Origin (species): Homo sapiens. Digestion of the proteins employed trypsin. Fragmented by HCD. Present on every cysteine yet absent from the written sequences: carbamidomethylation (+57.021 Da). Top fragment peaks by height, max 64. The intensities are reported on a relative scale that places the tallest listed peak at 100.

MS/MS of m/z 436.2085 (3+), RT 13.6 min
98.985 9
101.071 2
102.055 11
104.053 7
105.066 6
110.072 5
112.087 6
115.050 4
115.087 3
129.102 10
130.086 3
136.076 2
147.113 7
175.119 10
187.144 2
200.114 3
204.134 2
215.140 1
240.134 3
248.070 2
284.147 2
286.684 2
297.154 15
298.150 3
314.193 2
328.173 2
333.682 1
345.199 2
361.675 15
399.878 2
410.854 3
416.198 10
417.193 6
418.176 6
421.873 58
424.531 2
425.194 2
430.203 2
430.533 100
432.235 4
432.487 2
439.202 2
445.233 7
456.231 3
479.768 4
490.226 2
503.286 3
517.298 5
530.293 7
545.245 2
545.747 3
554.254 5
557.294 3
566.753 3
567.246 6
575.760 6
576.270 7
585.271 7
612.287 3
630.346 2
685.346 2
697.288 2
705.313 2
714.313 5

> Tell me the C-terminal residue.
R (arginine).

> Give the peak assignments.
p-NH3+++ (430.533), y5++ (361.675), y4++ (297.154), imm(E) (102.055), y1 (175.119), b4 (585.271), y4-NH3 (576.270), imm(M) (104.053), y3-NH3 (445.233), y6-H2O++ (417.193), imm(R-NH3) (112.087), y8++ (554.254), b5 (714.313), b3 (456.231), y8-NH3++ (545.747), b1 (200.114), b8++ (566.753), b3-NH3 (439.202), p-H2O+++ (430.203), b2 (328.173), y5-NH3 (705.313), b5-NH3 (697.288), imm(Q) (101.071), y7++ (490.226), y2-NH3 (314.193), y8-H2O++ (545.245)

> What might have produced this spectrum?
[+43.0058]-RQQEEMMRR
Estimated confidence: high, 99%

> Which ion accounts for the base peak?
At m/z 430.533 the ion is p-NH3+++, which denotes the whole peptide after loss of ammonia.

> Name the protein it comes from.
Non-POU domain-containing octamer-binding protein (NONO, Q15233), residues 357 to 365.

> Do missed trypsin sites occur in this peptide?
Yes, 2; the enzyme did not cut after R1 and R8.

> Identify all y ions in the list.
y1, y4, y5, y7 and y8.